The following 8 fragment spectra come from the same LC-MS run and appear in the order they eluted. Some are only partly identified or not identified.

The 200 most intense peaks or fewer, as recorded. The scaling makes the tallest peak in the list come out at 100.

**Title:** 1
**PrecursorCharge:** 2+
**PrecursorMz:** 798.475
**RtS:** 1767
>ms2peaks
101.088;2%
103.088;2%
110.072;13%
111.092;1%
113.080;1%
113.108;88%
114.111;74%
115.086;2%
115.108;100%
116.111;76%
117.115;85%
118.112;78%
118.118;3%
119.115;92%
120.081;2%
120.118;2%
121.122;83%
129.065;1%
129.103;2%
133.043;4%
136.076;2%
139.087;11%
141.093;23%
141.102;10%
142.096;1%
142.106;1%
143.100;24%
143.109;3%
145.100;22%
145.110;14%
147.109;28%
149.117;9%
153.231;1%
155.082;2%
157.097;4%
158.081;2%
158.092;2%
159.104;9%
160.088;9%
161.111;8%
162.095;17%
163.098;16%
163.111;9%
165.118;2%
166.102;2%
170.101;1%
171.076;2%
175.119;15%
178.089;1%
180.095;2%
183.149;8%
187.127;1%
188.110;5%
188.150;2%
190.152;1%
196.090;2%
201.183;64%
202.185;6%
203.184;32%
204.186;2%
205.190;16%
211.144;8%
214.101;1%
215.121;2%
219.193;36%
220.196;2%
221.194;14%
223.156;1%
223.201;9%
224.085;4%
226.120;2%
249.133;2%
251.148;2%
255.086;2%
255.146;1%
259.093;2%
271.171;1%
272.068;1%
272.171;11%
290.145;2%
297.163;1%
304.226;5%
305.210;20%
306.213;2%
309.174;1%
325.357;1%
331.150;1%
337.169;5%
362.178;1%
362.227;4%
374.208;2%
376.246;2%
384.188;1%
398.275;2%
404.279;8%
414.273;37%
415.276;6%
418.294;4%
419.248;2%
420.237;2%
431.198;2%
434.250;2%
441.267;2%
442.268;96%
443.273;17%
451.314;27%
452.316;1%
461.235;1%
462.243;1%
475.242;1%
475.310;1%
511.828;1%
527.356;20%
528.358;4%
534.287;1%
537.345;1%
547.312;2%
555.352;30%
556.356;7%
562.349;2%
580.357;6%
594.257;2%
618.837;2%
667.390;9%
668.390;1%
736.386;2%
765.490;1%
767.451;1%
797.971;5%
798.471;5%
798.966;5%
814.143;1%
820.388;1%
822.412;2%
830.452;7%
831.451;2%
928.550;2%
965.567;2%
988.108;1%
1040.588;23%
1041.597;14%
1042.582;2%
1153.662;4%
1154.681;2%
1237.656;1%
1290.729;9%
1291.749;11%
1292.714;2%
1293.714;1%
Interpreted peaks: 110.072 imm(H), 113.108 reporter, 114.111 reporter, 115.108 reporter, 116.111 reporter, 117.115 reporter, 118.112 reporter, 118.118 reporter, 119.115 reporter, 120.118 reporter, 121.122 reporter, 136.076 imm(Y), 305.210 tag ion, 306.213 tag ion iso1, 374.208 internal PIY, 414.273 a1+, 415.276 a1+ iso1, 442.268 b1+, 443.273 b1+ iso1, 451.314 y1+, 452.316 y1+ iso1, 461.235 internal PIYS, 527.356 a2+, 528.358 a2+ iso1, 537.345 b2-H2O+, 555.352 b2+, 556.356 b2+ iso1, 562.349 y2-H2O+, 580.357 y2+, 667.390 y3+, 668.390 y3+ iso1, 765.490 b4+, 797.971 p++, 798.471 p++ iso1, 798.966 p++ iso2, 830.452 y4+, 831.451 y4+ iso1, 928.550 b5+, 1040.588 y6+, 1041.597 y6+ iso1, 1153.662 y7+
First choice: (+304.21)-HLPIYSEK(+304.21) isolated at M+1 (prob. 99%)
Formula: C60[13C]14H119N17[15N]2O19
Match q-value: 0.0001
Observed mass: 1594.935 Da (M+1 peak)
Order not shown by the fragments: P3-I4

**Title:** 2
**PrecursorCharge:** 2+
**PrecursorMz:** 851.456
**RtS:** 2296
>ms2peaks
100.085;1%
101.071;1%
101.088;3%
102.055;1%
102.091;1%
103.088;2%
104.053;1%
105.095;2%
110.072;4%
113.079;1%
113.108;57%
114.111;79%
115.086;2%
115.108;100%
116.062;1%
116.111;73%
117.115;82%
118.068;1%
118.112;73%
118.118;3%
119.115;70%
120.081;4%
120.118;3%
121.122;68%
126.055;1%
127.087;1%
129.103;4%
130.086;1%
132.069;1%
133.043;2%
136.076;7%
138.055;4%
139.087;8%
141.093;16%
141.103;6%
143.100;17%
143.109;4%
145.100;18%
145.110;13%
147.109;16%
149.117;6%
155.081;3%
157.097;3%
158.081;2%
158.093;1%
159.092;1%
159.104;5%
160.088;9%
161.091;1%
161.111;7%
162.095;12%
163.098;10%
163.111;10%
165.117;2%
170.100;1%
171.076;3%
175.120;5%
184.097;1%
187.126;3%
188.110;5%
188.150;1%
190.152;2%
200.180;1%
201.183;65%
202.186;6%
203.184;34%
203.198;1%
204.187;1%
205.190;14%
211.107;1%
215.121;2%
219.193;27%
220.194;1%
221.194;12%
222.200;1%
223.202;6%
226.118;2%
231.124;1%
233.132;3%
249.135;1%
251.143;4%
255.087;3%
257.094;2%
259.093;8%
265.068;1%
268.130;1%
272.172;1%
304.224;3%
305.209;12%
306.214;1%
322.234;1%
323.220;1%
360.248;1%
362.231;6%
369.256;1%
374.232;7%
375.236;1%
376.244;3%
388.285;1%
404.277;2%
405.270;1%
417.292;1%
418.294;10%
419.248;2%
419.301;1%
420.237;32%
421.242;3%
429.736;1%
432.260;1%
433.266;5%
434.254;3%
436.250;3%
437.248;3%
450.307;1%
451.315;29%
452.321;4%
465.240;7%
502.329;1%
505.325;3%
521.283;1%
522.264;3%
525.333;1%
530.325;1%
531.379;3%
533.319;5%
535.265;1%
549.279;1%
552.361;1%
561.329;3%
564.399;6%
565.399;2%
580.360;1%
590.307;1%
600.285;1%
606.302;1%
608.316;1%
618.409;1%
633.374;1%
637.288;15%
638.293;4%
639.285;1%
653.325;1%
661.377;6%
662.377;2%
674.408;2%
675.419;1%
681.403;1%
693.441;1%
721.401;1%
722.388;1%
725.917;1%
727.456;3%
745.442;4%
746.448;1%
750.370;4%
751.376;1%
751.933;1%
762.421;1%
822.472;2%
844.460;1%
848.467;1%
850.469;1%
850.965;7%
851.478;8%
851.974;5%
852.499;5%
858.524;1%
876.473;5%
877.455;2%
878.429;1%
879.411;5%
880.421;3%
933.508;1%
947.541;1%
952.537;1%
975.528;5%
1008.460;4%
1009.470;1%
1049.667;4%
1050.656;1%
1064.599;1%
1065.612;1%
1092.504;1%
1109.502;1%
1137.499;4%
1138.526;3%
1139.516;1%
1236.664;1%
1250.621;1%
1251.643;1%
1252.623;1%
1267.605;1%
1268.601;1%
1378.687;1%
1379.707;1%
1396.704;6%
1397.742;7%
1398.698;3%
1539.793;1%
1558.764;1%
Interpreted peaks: 102.055 imm(E), 113.108 reporter, 114.111 reporter, 115.108 reporter, 116.111 reporter, 117.115 reporter, 118.112 reporter, 118.118 reporter, 119.115 reporter, 120.118 reporter, 121.122 reporter, 133.043 imm(C(cam)), 305.209 tag ion, 306.214 tag ion iso1, 437.248 a1+, 451.315 y1+, 452.321 y1+ iso1, 465.240 b1+, 522.264 b2+, 564.399 y2+, 565.399 y2+ iso1, 637.288 b3+, 638.293 b3+ iso1, 693.441 y3+, 750.370 b4+, 751.376 b4+ iso1, 879.411 b5+, 880.421 b5+ iso1, 933.508 y5-H2O+, 1008.460 b6+, 1009.470 b6+ iso1, 1064.599 y6+, 1109.502 a7+, 1137.499 b7+, 1236.664 y8+
First choice: (+304.21)-C(+57.02)GDLEEELK(+304.21) isolated at M+1 (prob. 90%)
Formula: C58[13C]14H121N17[15N]2O25S
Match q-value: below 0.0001
Observed mass: 1700.897 Da (M+1 peak)
Order not shown by the fragments: none

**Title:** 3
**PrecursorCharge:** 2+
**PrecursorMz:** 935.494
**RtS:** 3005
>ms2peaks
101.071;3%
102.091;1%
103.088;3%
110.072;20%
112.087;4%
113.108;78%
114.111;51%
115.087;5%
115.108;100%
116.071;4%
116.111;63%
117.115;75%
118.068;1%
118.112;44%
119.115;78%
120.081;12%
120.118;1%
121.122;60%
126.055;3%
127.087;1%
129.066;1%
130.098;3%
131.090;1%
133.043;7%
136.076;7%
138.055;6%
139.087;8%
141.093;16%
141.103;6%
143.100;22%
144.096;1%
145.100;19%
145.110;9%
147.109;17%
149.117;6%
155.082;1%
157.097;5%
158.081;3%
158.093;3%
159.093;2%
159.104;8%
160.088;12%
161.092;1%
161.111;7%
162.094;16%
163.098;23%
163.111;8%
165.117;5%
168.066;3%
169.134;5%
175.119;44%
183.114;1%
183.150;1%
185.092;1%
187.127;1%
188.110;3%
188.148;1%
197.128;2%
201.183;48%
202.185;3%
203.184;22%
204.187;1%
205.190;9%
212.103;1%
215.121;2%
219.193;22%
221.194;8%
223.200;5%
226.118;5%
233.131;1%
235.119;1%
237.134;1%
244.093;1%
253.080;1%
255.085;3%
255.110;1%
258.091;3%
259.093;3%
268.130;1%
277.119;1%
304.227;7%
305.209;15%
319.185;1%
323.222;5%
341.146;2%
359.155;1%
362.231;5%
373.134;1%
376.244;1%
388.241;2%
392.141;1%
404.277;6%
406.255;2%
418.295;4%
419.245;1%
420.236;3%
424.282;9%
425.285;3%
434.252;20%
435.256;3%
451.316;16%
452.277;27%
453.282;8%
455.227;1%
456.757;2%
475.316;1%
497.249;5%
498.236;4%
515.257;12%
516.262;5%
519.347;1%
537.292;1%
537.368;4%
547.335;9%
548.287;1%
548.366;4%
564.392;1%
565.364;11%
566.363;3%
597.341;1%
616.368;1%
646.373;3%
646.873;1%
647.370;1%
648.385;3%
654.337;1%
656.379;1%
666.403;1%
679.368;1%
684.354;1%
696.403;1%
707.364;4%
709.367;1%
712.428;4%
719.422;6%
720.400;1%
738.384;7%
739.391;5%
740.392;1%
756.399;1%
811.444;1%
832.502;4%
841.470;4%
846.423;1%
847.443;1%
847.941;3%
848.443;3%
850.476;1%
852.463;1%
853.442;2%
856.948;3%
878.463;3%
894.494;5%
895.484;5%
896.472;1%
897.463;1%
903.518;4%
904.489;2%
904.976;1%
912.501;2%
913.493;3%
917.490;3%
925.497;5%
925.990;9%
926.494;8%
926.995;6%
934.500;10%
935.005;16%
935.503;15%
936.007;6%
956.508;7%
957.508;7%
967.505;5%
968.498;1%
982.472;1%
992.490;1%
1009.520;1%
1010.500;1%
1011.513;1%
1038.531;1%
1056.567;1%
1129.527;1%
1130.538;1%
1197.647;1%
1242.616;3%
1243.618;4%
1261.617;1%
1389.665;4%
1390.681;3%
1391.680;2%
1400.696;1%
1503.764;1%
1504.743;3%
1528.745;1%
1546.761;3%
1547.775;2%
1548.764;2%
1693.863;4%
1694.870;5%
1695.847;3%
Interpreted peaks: 101.071 imm(Q), 112.087 imm(R-NH3), 113.108 reporter, 114.111 reporter, 115.108 reporter, 116.111 reporter, 117.115 reporter, 118.112 reporter, 119.115 reporter, 120.118 reporter, 121.122 reporter, 158.093 y1-NH3+, 175.119 y1+, 341.146 internal PQD, 424.282 a1+, 425.285 a1+ iso1, 452.277 b1+, 453.282 b1+ iso1, 497.249 y4-H2O+, 498.236 y4-NH3+, 515.257 y4+, 516.262 y4+ iso1, 537.368 a2+, 565.364 b2+, 566.363 b2+ iso1, 654.337 y5-NH3+, 709.367 y11++, 712.428 b3+, 841.470 b4+, 847.941 b11++, 848.443 b11++ iso1, 895.484 y7-H2O+, 896.472 y7-NH3+, 913.493 y7+, 925.990 p-H2O++, 926.494 p-H2O++ iso1, 926.995 p-H2O++ iso2, 956.508 b5+, 957.508 b5+ iso1, 1010.500 y8-H2O+, 1400.696 y11-NH3+, 1694.870 b11+
First choice: (+304.21)-FIFEDQ(+0.98)IRPQDR isolated at M+1 (prob. 70%); or (+304.21)-FIFEDQIRPQDR isolated at M+2 (prob. 20%)
Observed mass: 1868.973 Da (M+1 peak)

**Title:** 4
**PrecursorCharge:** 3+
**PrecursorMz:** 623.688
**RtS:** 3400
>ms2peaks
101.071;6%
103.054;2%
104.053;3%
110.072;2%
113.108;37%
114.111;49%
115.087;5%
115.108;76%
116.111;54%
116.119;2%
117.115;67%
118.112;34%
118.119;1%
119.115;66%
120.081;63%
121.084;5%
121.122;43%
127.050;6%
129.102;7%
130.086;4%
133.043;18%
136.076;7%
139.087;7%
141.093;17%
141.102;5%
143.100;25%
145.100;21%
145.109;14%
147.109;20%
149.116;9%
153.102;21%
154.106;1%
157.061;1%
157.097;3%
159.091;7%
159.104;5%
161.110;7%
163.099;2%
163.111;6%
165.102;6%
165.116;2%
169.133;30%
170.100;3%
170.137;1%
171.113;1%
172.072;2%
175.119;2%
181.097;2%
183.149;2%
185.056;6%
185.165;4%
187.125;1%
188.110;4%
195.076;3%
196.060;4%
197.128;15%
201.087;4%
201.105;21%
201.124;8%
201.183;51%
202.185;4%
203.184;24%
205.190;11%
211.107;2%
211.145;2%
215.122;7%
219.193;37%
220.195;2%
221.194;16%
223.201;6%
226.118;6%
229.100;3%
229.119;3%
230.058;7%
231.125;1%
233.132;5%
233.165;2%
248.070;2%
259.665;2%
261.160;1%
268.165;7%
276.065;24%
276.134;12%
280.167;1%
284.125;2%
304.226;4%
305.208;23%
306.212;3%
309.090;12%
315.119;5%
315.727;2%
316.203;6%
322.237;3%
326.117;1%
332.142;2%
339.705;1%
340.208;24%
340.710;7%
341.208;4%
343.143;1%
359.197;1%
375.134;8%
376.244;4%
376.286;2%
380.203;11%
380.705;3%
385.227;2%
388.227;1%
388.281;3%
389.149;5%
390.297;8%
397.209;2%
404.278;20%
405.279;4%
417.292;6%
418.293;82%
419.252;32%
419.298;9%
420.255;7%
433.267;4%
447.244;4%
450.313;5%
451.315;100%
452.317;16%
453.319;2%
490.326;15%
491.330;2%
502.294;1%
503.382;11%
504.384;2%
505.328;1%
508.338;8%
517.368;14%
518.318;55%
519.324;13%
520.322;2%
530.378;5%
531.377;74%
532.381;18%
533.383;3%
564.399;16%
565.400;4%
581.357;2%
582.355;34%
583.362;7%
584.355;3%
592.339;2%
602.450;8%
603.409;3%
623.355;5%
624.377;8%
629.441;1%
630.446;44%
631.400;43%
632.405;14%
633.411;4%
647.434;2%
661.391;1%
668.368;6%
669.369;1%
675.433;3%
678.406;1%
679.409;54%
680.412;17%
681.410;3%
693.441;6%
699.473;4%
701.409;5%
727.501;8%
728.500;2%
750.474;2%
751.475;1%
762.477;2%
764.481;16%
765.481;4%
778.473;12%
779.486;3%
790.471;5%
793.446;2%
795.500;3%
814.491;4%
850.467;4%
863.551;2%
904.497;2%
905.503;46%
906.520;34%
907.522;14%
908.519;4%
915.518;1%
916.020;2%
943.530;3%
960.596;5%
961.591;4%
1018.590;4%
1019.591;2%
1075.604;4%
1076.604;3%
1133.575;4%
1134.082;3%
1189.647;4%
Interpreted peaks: 104.053 imm(M), 113.108 reporter, 114.111 reporter, 115.108 reporter, 116.111 reporter, 116.119 reporter, 117.115 reporter, 118.112 reporter, 118.119 reporter, 119.115 reporter, 121.122 reporter, 133.043 imm(C(cam)), 305.208 tag ion, 306.212 tag ion iso1, 340.208 y3++, 340.710 y3++ iso1, 343.143 internal NPM, 375.134 internal VC(+57.02)D, 389.149 internal C(+57.02)DL, 390.297 a1+, 418.293 b1+, 419.298 b1+ iso1, 451.315 y1+, 452.317 y1+ iso1, 453.319 y1+ iso2, 503.382 a2+, 504.384 a2+ iso1, 531.377 b2+, 532.381 b2+ iso1, 533.383 b2+ iso2, 582.355 y2+, 583.362 y2+ iso1, 602.450 a3+, 623.355 p+++, 630.446 b3+, 679.409 y3+, 680.412 y3+ iso1, 681.410 y3+ iso2, 762.477 a4+, 790.471 b4+, 793.446 y4+, 850.467 y5+, 905.503 b5+, 1018.590 b6+, 1019.591 b6+ iso1, 1075.604 b7+, 1076.604 b7+ iso1, 1189.647 b8+
First choice: (+304.21)-LLVC(+57.02)DLGNPMK(+304.21) isolated at M+1 (prob. 98%)
Formula: C68[13C]14H142N20[15N]2O22S2
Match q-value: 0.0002
Observed mass: 1868.042 Da (M+1 peak)
Order not shown by the fragments: none

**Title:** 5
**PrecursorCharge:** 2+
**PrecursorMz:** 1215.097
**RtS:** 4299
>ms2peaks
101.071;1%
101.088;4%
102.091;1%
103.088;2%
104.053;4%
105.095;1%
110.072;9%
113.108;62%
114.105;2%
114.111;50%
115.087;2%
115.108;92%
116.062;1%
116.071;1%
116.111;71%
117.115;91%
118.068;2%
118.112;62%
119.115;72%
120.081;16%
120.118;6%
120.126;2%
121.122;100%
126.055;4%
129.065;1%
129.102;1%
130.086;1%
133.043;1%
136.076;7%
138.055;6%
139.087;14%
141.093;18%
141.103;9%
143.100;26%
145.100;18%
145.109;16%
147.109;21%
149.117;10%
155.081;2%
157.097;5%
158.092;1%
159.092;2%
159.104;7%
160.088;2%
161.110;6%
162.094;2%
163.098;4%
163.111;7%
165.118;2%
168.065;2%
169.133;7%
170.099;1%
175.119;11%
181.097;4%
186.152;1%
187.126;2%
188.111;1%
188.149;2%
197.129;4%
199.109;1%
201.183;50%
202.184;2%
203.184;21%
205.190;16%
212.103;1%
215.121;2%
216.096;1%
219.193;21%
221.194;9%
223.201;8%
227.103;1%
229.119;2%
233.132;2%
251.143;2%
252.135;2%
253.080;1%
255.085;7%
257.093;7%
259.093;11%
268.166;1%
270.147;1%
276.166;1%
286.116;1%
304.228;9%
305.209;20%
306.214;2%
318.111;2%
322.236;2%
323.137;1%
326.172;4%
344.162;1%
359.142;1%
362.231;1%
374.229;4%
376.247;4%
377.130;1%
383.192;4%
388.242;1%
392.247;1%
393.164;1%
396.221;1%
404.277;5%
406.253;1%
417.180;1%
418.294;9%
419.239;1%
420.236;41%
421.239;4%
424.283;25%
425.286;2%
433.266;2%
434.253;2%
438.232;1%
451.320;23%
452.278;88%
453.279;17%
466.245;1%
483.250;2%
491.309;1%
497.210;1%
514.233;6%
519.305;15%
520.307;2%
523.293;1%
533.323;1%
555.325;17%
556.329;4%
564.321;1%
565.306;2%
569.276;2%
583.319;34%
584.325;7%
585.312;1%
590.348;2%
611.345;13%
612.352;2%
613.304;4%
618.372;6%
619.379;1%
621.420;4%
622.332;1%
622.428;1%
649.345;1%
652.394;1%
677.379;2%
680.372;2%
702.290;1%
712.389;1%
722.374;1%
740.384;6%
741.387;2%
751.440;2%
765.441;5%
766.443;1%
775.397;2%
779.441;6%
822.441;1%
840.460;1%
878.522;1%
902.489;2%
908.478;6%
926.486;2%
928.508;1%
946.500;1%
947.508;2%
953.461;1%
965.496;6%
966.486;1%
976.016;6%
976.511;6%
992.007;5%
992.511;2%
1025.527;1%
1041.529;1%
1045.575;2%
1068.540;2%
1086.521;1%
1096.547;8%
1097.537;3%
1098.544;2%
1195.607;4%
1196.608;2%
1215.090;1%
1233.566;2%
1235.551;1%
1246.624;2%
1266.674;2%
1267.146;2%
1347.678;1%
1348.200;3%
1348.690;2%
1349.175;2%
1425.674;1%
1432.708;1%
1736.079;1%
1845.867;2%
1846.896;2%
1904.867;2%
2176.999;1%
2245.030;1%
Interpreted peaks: 104.053 imm(M), 113.108 reporter, 114.105 reporter, 114.111 reporter, 115.108 reporter, 116.111 reporter, 117.115 reporter, 118.112 reporter, 119.115 reporter, 120.118 reporter, 121.122 reporter, 133.043 imm(C(cam)), 305.209 tag ion, 306.214 tag ion iso1, 318.111 internal EGM, 383.192 internal PVEG, 417.180 internal VEGM, 424.283 a1+, 425.286 a1+ iso1, 451.320 y1+, 452.278 b1+, 453.279 b1+ iso1, 514.233 internal PVEGM, 555.325 a2+, 556.329 a2+ iso1, 565.306 b2-H2O+, 583.319 b2+, 584.325 b2+ iso1, 611.345 y2+, 612.352 y2+ iso1, 680.372 b3+, 722.374 y3-H2O+, 740.384 y3+, 741.387 y3+ iso1, 751.440 a4+, 779.441 b4+, 822.441 y4-NH3+, 908.478 b5+, 926.486 y5+, 947.508 b6-H2O+, 965.496 b6+, 1068.540 a7+, 1086.521 y6+, 1096.547 b7+, 1195.607 b8+, 1196.608 b8+ iso1, 1233.566 y7+, 1845.867 y13+
First choice: (+304.21)-FMPVEGMVFC(+57.02)SVEC(+57.02)K(+304.21) isolated at M+1 (prob. 99%)
Formula: C93[13C]14H170N24[15N]2O29S4
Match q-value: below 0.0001
Observed mass: 2428.179 Da (M+1 peak)
Order not shown by the fragments: S11-V12

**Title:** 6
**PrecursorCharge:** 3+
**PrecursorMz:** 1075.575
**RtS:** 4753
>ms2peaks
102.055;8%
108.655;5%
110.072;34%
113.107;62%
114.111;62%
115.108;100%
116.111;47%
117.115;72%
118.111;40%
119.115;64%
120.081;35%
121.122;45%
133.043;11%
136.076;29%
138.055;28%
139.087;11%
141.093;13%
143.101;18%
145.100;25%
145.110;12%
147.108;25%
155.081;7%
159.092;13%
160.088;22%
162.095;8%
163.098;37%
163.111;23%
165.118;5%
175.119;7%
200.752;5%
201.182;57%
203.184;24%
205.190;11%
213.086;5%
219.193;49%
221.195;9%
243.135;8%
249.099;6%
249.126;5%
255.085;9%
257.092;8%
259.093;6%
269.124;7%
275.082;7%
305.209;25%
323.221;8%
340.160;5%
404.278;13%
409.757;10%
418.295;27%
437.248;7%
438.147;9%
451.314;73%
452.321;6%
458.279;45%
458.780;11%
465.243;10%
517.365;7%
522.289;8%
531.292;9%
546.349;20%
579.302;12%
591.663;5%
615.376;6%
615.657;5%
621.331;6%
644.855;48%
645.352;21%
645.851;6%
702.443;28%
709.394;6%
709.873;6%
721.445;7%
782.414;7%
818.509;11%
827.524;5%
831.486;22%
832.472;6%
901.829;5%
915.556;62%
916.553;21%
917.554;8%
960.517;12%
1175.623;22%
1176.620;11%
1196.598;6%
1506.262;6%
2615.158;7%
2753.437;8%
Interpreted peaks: 102.055 imm(E), 113.107 reporter, 114.111 reporter, 115.108 reporter, 116.111 reporter, 117.115 reporter, 118.111 reporter, 119.115 reporter, 121.122 reporter, 133.043 imm(C(cam)), 136.076 imm(Y), 269.124 internal PGN, 305.209 tag ion, 409.757 y5++, 418.295 b1+, 451.314 y1+, 452.321 y1+ iso1, 458.279 y6++, 458.780 y6++ iso1, 465.243 internal PPGNV, 546.349 b2+, 702.443 b4+, 721.445 y4+, 818.509 y5+, 831.486 b5+, 915.556 y6+, 916.553 y6+ iso1, 917.554 y6+ iso2, 960.517 b6+, 1175.623 b8+, 1176.620 b8+ iso1
First choice: (+304.21)-LQGVEETNIELLVC(+57.02)NYEPPGNVK(+304.21) isolated at M+1 (prob. 85%)
Formula: C128[13C]14H231N35[15N]2O45S
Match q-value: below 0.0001
Observed mass: 3223.703 Da (M+1 peak)
Order not shown by the fragments: G3-V4, T7-N8, I9-E17, G20-V22

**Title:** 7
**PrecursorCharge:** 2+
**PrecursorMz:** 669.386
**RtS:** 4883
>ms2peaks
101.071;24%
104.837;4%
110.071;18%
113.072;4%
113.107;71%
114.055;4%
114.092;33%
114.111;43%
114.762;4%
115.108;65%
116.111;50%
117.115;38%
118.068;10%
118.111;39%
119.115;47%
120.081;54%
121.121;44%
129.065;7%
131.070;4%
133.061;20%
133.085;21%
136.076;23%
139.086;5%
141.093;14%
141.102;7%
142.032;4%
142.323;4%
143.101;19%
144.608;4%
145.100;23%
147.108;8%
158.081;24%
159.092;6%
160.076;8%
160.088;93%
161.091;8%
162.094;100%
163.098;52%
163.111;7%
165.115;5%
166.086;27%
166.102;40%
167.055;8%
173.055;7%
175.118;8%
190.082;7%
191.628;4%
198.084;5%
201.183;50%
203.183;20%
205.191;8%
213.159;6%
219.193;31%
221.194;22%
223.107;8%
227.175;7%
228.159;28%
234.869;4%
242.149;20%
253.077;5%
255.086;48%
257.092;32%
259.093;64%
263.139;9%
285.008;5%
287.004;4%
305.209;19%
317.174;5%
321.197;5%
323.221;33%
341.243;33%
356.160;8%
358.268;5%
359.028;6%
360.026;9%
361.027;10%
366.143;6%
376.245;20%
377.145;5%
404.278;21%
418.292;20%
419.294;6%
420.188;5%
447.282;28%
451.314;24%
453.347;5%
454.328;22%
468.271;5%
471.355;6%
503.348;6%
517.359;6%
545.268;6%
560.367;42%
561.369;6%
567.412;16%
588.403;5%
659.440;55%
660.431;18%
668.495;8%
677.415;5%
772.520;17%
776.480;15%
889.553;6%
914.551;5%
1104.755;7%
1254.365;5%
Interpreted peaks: 101.071 imm(Q), 113.107 reporter, 114.111 reporter, 115.108 reporter, 116.111 reporter, 117.115 reporter, 118.111 reporter, 119.115 reporter, 121.121 reporter, 166.086 y1+, 223.107 y2+, 305.209 tag ion, 376.245 b1+, 420.188 y4-H2O+, 447.282 b2+, 560.367 b3+, 561.369 b3+ iso1, 659.440 b4+, 772.520 b5+
First choice: (+304.21)-AALVIQQSGF (prob. 85%)
Formula: C54[13C]7H100N15[15N]O17
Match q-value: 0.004
Observed mass: 1336.757 Da
Order not shown by the fragments: Q6-S8

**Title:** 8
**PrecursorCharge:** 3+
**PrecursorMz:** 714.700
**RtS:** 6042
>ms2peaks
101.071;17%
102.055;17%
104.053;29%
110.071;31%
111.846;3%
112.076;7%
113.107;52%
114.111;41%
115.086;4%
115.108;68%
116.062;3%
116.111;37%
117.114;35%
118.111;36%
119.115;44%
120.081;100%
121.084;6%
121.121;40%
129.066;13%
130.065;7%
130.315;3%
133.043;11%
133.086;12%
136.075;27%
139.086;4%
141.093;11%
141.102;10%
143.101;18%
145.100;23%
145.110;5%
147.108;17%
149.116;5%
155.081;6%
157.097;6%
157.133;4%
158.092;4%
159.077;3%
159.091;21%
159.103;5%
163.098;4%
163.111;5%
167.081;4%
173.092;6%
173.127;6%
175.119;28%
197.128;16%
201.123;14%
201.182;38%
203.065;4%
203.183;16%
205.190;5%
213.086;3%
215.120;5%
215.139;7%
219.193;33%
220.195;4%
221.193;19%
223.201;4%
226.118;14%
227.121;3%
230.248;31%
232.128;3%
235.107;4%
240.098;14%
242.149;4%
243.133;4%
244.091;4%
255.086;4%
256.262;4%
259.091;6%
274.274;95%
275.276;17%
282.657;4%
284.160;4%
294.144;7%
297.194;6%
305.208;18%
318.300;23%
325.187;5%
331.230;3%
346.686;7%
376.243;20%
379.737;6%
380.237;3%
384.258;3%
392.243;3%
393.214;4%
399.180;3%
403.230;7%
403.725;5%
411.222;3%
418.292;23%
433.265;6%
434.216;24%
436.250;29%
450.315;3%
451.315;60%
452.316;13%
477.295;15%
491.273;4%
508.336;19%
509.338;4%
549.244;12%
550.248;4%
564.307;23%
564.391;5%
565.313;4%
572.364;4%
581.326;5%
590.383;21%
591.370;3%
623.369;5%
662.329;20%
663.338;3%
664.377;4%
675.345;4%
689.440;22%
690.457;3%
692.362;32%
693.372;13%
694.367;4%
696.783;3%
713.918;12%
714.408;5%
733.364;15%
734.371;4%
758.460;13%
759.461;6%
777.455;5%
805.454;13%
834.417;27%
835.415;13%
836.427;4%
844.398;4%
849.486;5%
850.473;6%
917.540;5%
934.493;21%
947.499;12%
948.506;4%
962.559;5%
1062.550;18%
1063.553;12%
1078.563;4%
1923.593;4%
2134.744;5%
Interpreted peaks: 101.071 imm(Q), 102.055 imm(E), 104.053 imm(M), 113.107 reporter, 114.111 reporter, 115.108 reporter, 116.111 reporter, 117.114 reporter, 118.111 reporter, 119.115 reporter, 121.121 reporter, 158.092 y1-NH3+, 175.119 y1+, 434.216 y3+, 436.250 b1+, 549.244 y4+, 550.248 y4+ iso1, 564.307 b2+, 565.313 b2+ iso1, 662.329 y5+, 663.338 y5+ iso1, 664.377 a3+, 675.345 b3-NH3+, 692.362 b3+, 733.364 y6+, 734.371 y6+ iso1, 777.455 a4+, 805.454 b4+, 834.417 y7+, 835.415 y7+ iso1, 844.398 y14-NH3++, 934.493 b5+, 947.499 y8+, 948.506 y8+ iso1, 1062.550 b6+, 1063.553 b6+ iso1
First choice: (+304.21)-MQQLEQMLTALDQMR isolated at M+2 (prob. 99%)
Formula: C82[13C]7H154N25[15N]O28S3
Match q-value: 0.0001
Observed mass: 2141.078 Da (M+2 peak)
Order not shown by the fragments: Q13-M14

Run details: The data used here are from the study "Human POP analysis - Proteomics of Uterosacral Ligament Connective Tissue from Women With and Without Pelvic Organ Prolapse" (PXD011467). Organism of origin: Homo sapiens. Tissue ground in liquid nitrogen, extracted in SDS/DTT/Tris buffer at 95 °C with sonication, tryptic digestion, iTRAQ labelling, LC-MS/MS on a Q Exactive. For digestion, trypsin was used. Instrument: Q Exactive.